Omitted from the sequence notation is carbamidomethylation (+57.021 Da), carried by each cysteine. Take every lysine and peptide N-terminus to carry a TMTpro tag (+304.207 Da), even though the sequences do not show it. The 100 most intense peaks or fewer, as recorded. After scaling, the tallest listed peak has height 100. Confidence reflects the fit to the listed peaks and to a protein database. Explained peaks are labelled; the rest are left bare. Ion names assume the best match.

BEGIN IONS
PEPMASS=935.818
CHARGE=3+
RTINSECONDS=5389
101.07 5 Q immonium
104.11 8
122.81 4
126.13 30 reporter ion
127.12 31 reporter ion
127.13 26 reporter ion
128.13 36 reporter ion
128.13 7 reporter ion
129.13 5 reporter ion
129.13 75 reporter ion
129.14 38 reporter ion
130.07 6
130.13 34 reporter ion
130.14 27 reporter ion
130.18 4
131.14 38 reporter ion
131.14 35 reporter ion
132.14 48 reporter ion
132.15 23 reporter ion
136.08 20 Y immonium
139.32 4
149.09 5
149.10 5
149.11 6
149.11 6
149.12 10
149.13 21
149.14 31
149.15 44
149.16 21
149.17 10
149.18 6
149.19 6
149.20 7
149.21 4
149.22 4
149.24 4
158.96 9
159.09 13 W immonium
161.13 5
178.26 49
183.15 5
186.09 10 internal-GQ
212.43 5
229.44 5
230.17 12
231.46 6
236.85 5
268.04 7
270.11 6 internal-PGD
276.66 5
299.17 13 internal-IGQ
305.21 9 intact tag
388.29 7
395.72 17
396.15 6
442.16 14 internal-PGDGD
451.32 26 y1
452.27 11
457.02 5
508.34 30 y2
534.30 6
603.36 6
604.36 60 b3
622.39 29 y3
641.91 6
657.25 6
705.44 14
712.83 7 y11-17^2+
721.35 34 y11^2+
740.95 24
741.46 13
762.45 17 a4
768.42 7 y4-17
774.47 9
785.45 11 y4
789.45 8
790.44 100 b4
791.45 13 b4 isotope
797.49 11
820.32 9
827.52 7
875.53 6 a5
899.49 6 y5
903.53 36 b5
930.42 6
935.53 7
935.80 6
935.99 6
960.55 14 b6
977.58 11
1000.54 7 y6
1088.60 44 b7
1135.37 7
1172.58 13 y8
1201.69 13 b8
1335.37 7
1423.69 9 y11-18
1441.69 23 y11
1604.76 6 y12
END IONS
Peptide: GLEWIGQIYPGDGDTNYNGK
Probability: 99%
Modified residues: only the fixed ones; Chemical formula: C114[13C]14H191N27[15N]4O39; Matched intensity: 66%; Backbone bonds with an ion: 14 of 19; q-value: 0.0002; Order taken from the database: G1-E3, P10-D12, G13-D14

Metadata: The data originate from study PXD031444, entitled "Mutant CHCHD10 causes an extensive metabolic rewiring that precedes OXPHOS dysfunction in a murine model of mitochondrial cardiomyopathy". The sample derives from Mus musculus. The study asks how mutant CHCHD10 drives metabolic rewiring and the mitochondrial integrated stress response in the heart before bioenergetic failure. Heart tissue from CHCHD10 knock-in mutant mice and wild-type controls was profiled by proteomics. Sample conditions: material: heart. Digest: trypsin. The mass spectrometer used was Orbitrap Fusion Lumos, with HCD as the fragmentation method.